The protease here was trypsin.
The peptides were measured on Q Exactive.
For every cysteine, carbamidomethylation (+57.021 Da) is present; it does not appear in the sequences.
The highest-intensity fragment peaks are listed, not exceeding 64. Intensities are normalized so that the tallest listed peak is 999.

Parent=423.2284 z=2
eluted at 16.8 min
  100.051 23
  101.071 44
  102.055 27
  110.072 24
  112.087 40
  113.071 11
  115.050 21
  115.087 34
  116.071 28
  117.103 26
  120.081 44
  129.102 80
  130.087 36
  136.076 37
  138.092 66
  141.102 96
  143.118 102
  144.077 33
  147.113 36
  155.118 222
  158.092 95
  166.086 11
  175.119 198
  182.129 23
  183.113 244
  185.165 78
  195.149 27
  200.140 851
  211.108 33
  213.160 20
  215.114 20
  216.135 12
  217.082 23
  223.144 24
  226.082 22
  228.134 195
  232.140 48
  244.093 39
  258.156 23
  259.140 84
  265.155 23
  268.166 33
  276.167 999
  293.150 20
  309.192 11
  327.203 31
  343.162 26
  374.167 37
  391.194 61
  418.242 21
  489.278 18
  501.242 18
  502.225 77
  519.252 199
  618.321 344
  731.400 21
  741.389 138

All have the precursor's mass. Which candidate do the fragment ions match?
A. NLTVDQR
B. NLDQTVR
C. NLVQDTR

C, sequence NLVQDTR. Matched b and y ions by option: 5 for A, 5 for B and 8 for C.

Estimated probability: 99%
Fragment annotation:
- 276.17: y2+
- 200.14: a2+
- 618.32: y5+
- 519.25: y4+
- 175.12: y1+
- 228.13: b2+
- 158.09: y1-NH3+
- 259.14: y2-NH3+
- 185.17: internal-LV-CO
- 502.23: y4-NH3+
- 391.19: y3+
- 101.07: Q immonium
- 112.09: R-NH3 immonium
- 244.09: internal-QD
- 374.17: y3-NH3+
- 211.11: b2-NH3+
- 327.20: b3+
- 343.16: internal-VQD
- 258.16: y2-H2O+
- 217.08: internal-DT
- 731.40: y6+
- 213.16: internal-LV
- 501.24: y4-H2O+
- 309.19: b3-H2O+